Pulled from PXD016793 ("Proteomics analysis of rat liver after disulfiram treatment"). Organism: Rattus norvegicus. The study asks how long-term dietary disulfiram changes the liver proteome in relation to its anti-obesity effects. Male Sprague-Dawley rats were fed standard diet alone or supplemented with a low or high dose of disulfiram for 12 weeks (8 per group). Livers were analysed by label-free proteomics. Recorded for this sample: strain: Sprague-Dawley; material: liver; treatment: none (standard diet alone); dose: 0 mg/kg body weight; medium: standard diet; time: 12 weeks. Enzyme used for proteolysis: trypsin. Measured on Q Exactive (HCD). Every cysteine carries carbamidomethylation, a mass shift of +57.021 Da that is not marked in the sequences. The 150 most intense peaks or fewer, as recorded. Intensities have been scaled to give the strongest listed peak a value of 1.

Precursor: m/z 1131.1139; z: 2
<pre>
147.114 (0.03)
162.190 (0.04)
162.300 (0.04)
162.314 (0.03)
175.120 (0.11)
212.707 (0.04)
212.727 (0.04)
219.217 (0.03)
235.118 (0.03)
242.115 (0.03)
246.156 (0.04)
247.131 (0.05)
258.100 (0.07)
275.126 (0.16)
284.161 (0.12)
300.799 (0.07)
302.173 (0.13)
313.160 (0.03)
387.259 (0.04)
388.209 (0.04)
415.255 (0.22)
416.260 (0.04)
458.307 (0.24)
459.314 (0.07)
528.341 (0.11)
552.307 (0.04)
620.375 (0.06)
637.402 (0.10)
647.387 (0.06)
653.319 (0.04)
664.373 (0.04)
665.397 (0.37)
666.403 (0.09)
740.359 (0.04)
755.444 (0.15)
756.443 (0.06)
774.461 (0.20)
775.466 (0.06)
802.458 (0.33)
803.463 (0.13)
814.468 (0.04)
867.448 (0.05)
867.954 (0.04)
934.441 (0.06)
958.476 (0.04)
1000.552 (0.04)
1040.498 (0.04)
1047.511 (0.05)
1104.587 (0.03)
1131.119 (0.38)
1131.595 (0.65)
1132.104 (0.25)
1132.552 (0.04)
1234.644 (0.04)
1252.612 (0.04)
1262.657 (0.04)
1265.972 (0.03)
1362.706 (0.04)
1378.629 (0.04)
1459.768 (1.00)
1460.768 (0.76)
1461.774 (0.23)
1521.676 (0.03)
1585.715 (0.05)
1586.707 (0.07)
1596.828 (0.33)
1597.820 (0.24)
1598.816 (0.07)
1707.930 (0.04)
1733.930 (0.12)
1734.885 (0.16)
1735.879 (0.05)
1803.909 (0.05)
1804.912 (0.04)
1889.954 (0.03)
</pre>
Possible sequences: {"STLLIHHPQYAWLQDLGLR": "99%"}
Mods: none
Chemical formula: C105H161N29O27
Matched intensity: 69%
Cleavages seen: 11 of 18
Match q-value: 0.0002
Protein: Alpha-aminoadipic semialdehyde dehydrogenase (Aldh7a1, Q64057)
Location: 30-48
Taxon: Rattus norvegicus
Neutral mass: 2260.213 Da
Order not fixed by the main ion series: S1-L3, Y10-A11, L13-D15, L16-L18
Fragment ions: 175.120 (y1+), 458.307 (y4+), 814.468 (y7+), 1000.552 (y8+), 1234.644 (y10+), 1362.706 (y11+), 1459.768 (y12+), 1596.828 (y13+), 867.448 (y14++), 302.173 (b3+), 415.255 (b4+), 528.341 (b5+), 665.397 (b6+), 802.458 (b7+), 1803.909 (b15+), 284.161 (b3-H2O+), 647.387 (b6-H2O+), 387.259 (a4+), 637.402 (a6+), 774.461 (a7+), 1131.119 (precursor++), 235.118 (internal HP), 247.131 (internal HH-CO), 275.126 (internal HH), 388.209 (internal IHH), 416.260 (b4+ isotope), 459.314 (y4+ isotope), 666.403 (b6+ isotope), 775.466 (a7+ isotope), 803.463 (b7+ isotope), 867.954 (y14++ isotope), 1460.768 (y12+ isotope), 1461.774 (y12+ 2nd isotope), 1597.820 (y13+ isotope), 1598.816 (y13+ 2nd isotope), 1804.912 (b15+ isotope)